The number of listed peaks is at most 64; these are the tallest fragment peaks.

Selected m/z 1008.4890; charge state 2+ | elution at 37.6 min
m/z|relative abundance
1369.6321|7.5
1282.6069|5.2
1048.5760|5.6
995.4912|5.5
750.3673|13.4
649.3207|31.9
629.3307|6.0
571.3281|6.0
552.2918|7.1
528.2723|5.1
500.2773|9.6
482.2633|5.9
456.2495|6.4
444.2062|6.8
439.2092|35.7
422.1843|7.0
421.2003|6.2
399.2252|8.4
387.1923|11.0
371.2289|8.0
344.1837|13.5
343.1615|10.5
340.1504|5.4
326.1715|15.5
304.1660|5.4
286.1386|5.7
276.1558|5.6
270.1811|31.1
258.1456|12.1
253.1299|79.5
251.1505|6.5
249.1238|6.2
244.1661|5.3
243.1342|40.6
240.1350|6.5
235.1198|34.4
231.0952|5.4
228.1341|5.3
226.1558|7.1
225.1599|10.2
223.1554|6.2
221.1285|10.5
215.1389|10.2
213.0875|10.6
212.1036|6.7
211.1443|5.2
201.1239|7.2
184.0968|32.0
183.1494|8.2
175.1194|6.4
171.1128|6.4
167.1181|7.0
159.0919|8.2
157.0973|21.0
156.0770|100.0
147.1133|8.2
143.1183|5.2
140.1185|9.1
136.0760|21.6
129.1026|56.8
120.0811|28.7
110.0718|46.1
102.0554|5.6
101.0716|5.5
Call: GVLETFSGTETNK[Succinyl]IWPH
Certainty: 90%
Also possible: nothing close
Calculated mass: 2014.9636 Da
Mass error: -0.1 ppm
Protein match: GTP:AMP phosphotransferase AK3, mitochondrial (Ak3, Q9WTP7)
Location: 191-207
Neutral mass: 2014.963 Da
Specificity: one end was not made by the enzyme
Residues the ladder does not order: G1-V2, G8-E10, T11-K13
Labelled peaks: 156.0770 is y1 | 253.1299 is y2 | 129.1026 is a2 | 110.0718 is immonium H | 243.1342 is int(LE) | 439.2092 is y3 | 235.1198 is y2-18 | 270.1811 is b3 | 120.0811 is immonium F | 157.0973 is b2 | 326.1715 is int(LET-18) | 344.1837 is int(LET) | 221.1285 is int(TF-28) | 343.1615 is int(NK[Succinyl]) | 215.1389 is int(LE-28) | 500.2773 is b5 | 399.2252 is b4 | 159.0919 is immonium W | 371.2289 is a4 | 1369.6321 is y11 | 552.2918 is y4 | 444.2062 is int(TNK[Succinyl]) | 249.1238 is int(TF) | 421.2003 is y3-18 | 629.3307 is b6-18 | 482.2633 is b5-18 | 102.0554 is immonium E | 995.4912 is y7 | 1282.6069 is y10

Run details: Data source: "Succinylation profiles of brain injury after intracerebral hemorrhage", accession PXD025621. Organism: Mus musculus. The study asks how lysine succinylation of brain proteins changes after intracerebral hemorrhage in mice. Hemorrhage was induced by collagenase injection into the left striatum, with saline-injected sham controls. Brain tissue was taken 3 days later for label-free quantitative succinylproteomics, with three biological replicates per group. Recorded for this sample: strain: C57BL/6; material: brain tissue; treatment: sham (saline injection); time: 3 days after surgery; extract: succinyllysine-enriched peptides. Proteins were digested with trypsin. Acquired on Q Exactive HF with HCD.